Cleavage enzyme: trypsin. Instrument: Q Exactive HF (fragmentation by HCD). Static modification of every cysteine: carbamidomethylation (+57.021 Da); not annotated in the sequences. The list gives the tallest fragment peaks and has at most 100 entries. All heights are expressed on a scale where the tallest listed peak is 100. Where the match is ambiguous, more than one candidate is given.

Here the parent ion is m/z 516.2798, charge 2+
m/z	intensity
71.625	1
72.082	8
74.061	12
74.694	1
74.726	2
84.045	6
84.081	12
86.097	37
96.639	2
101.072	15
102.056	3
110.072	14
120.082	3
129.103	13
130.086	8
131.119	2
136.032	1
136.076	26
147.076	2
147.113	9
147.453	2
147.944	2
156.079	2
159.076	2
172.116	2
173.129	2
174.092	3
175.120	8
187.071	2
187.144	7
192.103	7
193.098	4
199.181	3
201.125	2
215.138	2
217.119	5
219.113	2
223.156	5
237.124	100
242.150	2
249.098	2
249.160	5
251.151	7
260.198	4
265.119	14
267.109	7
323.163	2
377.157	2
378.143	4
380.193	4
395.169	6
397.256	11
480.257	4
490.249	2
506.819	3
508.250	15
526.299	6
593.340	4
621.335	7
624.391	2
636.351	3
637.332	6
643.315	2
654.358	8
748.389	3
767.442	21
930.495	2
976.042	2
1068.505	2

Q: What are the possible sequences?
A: TYLQEHIK (almost certain)

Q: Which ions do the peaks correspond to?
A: 74.061 is a1 | 84.045 is immonium E-H2O | 84.081 is immonium K-NH3 | 86.097 is immonium L/I | 101.072 is immonium Q | 102.056 is immonium E | 110.072 is immonium H | 129.103 is y1-H2O | 130.086 is y1-NH3 | 136.076 is immonium Y | 147.113 is y1 | 223.156 is internal-HI-CO | 237.124 is a2 | 242.150 is internal-LQ | 249.098 is internal-EH-H2O | 251.151 is internal-HI | 260.198 is y2 | 265.119 is b2 | 267.109 is internal-EH | 377.157 is internal-QEH-H2O | 380.193 is internal-EHI | 395.169 is internal-QEH | 397.256 is y3 | 508.250 is internal-LQEH | 526.299 is y4 | 636.351 is y5-H2O | 637.332 is y5-NH3 | 654.358 is y5 | 767.442 is y6